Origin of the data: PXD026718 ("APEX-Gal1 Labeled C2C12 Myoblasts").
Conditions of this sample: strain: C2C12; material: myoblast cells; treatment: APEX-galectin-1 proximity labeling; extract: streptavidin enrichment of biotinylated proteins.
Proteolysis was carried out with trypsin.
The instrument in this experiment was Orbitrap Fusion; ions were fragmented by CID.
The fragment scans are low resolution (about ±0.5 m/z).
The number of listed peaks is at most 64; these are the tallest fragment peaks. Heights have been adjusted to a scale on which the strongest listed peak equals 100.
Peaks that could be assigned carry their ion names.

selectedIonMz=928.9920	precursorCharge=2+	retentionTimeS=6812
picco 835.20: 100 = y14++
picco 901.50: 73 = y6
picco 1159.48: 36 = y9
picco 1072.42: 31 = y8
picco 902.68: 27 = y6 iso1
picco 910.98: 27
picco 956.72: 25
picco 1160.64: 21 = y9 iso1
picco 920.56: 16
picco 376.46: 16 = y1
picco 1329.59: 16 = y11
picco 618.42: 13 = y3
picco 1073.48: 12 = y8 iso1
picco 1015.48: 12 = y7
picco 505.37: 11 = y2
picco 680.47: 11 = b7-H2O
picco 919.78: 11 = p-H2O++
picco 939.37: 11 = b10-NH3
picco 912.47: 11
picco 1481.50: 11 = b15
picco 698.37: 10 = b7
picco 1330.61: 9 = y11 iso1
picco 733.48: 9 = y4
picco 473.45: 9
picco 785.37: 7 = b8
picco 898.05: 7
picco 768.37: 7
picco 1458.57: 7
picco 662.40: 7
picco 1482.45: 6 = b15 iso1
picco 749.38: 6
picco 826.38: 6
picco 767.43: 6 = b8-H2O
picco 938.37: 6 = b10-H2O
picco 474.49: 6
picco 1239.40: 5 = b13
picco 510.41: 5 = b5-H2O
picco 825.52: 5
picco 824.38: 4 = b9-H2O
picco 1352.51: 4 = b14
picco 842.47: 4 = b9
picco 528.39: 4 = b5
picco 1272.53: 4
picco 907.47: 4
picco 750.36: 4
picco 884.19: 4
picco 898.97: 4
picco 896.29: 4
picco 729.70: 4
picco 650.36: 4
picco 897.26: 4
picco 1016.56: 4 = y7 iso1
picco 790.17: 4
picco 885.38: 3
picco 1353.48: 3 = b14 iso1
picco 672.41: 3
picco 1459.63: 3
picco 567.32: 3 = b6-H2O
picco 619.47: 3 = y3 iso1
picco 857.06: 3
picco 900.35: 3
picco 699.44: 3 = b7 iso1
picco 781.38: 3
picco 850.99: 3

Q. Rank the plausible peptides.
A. TSPIEGLSGNPADLEK[TMT6plex] 99%

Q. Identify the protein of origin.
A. Plasma membrane calcium-transporting ATPase 4 (Atp2b4, Q6Q477), residues 60 to 75.

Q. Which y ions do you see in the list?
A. y1, y2, y3, y4, y6, y7, y8, y9, y11 and y14.

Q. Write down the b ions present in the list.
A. b5, b7, b8, b9, b13, b14 and b15.

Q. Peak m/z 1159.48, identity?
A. m/z 1159.48 is labelled y9, which refers to the last 9 residues (SGNPADLEK), charge 1+.